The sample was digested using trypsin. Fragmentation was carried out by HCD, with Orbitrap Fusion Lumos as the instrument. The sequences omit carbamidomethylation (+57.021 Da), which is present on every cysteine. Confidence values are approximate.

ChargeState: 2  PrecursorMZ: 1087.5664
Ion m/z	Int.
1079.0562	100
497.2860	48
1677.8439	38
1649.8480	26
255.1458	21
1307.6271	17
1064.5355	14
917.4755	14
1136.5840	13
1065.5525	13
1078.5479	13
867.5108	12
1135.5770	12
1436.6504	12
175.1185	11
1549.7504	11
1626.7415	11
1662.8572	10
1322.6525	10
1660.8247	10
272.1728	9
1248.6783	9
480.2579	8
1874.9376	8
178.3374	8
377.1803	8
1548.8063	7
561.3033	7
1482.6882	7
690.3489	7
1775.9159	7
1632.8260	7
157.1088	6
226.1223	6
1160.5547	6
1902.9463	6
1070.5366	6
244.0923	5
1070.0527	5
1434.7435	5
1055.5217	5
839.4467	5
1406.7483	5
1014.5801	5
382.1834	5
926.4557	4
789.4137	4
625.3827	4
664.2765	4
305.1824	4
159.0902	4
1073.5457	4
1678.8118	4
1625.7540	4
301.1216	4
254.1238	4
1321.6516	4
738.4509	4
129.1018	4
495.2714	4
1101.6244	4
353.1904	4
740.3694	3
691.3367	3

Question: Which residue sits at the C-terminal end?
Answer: It is arginine (R).

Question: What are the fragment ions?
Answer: p-NH3²⁺ at 1079.06 | y4 at 497.29 | b13 at 1677.84 | a13 at 1649.85 | y2-NH3 at 255.15 | y10 at 1307.63 | p-H2O²⁺ at 1078.55 | b7 at 867.51 | y11 at 1436.65 | y1 at 175.12 | y12 at 1549.75 | y13 at 1662.86 | b13-NH3 at 1660.82 | y2 at 272.17 | b10 at 1248.68 | y4-NH3 at 480.26 | b12 at 1548.81 | y14 at 1775.92 | y1-H2O at 157.11 | y9 at 1160.55 | b15 at 1902.95 | b11 at 1434.74 | y8-H2O at 1055.52 | b8 at 1014.58 | b3-NH3 at 382.18 | y7 at 926.46 | b5 at 625.38 | imm. W at 159.09 | b2-NH3 at 254.12 | b6 at 738.45 | b4-NH3 at 495.27 | b9 at 1101.62 | y6 at 740.37

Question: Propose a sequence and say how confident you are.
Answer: RNQLLLEFSFWNEPQPR
Match confidence: 0.99
Looks chimeric with: DQGSCGSCWAFGAVEAISDR (2+), giving b2 at 244.09 | y3 at 377.18 | y5 at 561.30 | y6 at 690.35 | y7 at 789.41 | y9 at 917.48 | y10 at 1064.54 | y11 at 1135.58 | y12 at 1321.65 | y15 at 1625.75